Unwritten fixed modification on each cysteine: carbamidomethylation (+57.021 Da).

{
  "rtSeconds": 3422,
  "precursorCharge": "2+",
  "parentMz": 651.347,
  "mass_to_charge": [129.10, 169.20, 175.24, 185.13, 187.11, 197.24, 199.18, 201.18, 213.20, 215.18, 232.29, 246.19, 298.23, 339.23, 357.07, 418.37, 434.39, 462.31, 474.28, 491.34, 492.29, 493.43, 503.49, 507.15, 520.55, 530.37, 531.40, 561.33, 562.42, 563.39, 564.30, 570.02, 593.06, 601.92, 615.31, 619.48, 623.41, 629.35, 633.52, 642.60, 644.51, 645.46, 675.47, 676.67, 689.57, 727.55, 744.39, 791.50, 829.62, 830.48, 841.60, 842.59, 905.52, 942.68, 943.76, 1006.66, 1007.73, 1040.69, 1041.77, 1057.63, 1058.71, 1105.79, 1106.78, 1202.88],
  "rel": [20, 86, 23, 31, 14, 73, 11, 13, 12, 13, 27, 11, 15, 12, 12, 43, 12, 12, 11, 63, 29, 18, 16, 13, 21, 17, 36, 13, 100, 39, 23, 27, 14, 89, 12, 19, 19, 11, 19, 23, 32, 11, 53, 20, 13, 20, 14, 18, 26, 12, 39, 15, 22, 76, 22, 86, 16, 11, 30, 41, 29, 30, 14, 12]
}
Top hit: VPVTNM[+15.9949]LLGEGR, probability 99%
Modified residues: oxidation on M6; Monoisotopic mass: 1300.6809 Da; Matched intensity: 37%; Bond coverage: 10 of 11; From protein: Acyl-CoA dehydrogenase, putative (DR_A0196, Q9RYW0); Precursor neutral mass: 1300.679 Da
Peak labels:
175.24	y1
232.29	y2
418.37	y4
531.40	y5
644.51	y6
791.50	y7
905.52	y8
1006.66	y9
1105.79	y10
1202.88	y11
601.92	y11++
197.24	b2
169.20	a2
642.60	p-H2O++
645.46	y6 13C
1007.73	y9 13C
1106.78	y10 13C

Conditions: Protease for the digest: trypsin. The spectra were recorded with HCD fragmentation. The fragment scans are low resolution (about ±0.5 m/z).